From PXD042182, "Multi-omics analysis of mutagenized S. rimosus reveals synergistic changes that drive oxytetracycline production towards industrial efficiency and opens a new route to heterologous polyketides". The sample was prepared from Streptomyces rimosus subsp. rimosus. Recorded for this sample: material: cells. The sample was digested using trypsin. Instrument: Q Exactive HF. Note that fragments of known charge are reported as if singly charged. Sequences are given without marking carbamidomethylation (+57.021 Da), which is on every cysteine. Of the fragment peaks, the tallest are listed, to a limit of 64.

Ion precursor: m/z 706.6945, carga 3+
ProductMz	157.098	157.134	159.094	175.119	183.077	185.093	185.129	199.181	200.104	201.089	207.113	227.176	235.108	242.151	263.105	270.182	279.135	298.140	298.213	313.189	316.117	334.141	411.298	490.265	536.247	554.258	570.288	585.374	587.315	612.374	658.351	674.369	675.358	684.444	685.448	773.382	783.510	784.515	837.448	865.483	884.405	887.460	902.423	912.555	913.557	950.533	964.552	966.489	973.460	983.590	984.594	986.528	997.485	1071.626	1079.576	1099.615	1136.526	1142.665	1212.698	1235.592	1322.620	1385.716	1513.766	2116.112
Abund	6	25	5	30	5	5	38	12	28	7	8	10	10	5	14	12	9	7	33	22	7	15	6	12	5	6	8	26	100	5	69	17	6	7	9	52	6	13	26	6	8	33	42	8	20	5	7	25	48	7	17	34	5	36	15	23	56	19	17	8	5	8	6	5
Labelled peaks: y1 +R = 175.119, y4 +SLD = 490.265, y5 +P = 587.315, y6 +A = 658.351, y7 +D = 773.382, y8 +E = 902.423, y9 +A = 973.460, y10 +Y = 1136.526, y11 +V = 1235.592, y12 +S = 1322.620, b2 +AI = 185.129, b3 +I = 298.213, b4 +L = 411.298, b7 +SGG = 612.374, y5-NH3 = 570.288, y8-H2O = 884.405, b10-H2O = 865.483, b11-H2O = 964.552, b16-H2O = 1513.766, a2 = 157.134, int(PS-CO) = 157.098, int(AE-H2O) = 183.077, int(PS) = 185.093, int(II-CO) = 199.181, int(AE) = 201.089, int(YA-CO) = 207.113, int(II) = 227.176, int(YA) = 235.108, int(AED) = 316.117
Match: AIILSGGPSSVYAEDAPSLDR
How sure: firm
Could also be: n/a
Modified residues: none
Chemical formula: C92H148N24O33
Mass error: -1.1 ppm
Backbone bonds with an ion: 14 of 20
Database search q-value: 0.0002
Observed mass: 2117.062 Da